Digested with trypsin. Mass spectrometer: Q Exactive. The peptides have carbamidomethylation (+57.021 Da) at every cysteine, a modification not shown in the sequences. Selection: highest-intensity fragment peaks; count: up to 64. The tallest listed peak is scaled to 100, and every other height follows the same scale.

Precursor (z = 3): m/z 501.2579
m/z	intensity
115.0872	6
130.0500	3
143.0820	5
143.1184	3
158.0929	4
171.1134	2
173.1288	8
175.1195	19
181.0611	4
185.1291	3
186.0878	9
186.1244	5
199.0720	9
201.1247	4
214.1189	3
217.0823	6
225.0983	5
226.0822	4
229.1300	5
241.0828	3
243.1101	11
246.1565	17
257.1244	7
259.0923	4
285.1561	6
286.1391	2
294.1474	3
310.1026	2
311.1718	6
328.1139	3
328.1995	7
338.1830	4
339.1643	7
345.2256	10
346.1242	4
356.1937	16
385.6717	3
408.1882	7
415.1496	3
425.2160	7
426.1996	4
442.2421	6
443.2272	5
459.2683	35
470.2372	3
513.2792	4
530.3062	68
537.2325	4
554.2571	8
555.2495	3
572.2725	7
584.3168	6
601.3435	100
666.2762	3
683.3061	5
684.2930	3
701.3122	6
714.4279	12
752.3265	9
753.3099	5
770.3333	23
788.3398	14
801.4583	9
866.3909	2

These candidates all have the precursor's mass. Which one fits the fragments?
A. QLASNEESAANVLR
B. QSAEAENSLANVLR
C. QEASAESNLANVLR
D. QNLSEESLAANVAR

QNLSEESLAANVAR, choice D.

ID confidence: confident
Peak assignments: 115.0872 [internal AA-CO]; 143.0820 [internal AA]; 143.1184 [internal VA-CO]; 158.0929 [y1-NH3]; 171.1134 [internal VA]; 173.1288 [internal LS-CO]; 175.1195 [y1]; 185.1291 [internal LA]; 186.0878 [internal AN]; 186.1244 [internal NV-CO]; 199.0720 [internal SE-H2O]; 201.1247 [internal LS]; 214.1189 [internal NV]; 217.0823 [internal SE]; 225.0983 [b2-H2O]; 226.0822 [b2-NH3]; 229.1300 [y2-NH3]; 241.0828 [internal EE-H2O]; 243.1101 [b2]; 246.1565 [y2]; 257.1244 [internal AAN]; 259.0923 [internal EE]; 285.1561 [internal ANV]; 328.1139 [internal SEE-H2O]; 328.1995 [a3]; 338.1830 [b3-H2O]; 339.1643 [b3-NH3]; 345.2256 [y3]; 346.1242 [internal SEE]; 356.1937 [b3]; 425.2160 [b4-H2O]; 426.1996 [b4-NH3]; 442.2421 [y4-NH3]; 443.2272 [b4]; 459.2683 [y4]; 513.2792 [y5-NH3]; 530.3062 [y5]; 554.2571 [b5-H2O]; 572.2725 [b5]; 584.3168 [y6-NH3]; 601.3435 [y6]; 683.3061 [b6-H2O]; 701.3122 [b6]; 714.4279 [y7]; 770.3333 [b7-H2O]; 788.3398 [b7]; 801.4583 [y8]